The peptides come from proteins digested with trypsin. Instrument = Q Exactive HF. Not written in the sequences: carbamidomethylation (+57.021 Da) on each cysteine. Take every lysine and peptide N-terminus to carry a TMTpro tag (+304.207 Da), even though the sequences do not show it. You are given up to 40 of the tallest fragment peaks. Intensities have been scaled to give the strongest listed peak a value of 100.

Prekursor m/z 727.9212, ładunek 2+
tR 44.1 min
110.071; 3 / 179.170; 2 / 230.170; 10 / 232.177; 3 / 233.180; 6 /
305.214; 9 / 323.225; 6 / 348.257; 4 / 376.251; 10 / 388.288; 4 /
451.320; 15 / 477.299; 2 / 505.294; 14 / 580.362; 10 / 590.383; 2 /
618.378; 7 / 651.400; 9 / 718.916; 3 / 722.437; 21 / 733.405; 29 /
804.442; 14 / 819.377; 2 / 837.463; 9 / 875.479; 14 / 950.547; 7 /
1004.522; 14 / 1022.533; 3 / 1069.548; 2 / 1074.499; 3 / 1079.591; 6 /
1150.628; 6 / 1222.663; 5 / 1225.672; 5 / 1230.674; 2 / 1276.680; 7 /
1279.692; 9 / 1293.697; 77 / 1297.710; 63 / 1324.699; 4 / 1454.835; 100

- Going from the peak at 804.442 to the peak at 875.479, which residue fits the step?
  The peaks are 71.037 apart, matching alanine (A) with residue mass 71.037.

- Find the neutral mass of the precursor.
  1453.828 Da, i.e. (m/z − 1.00728) × 2.

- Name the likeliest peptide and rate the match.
  AELDAAEK
Match probability: 99%

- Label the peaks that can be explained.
  y1 +K 451.320
y2 +E 580.362
y3 +A 651.400
y4 +A 722.437
y5 +D 837.463
y6 +L 950.547
y7 +E 1079.591
b1 +A 376.251
b2 +E 505.294
b3 +L 618.378
b4 +D 733.405
b5 +A 804.442
b6 +A 875.479
b7 +E 1004.522
a1 348.257
a2 477.299
a3 590.383
precursor-H2O++ 718.916
precursor 1454.835
tag ion 305.214

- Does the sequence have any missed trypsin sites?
  There are none.

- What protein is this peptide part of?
  Aspartate-beta-hydroxylase (Asph, A0ABK0M848), residues 337 to 344 (shared; other genes: 1).

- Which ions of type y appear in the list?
  y1, y2, y3, y4, y5, y6 and y7.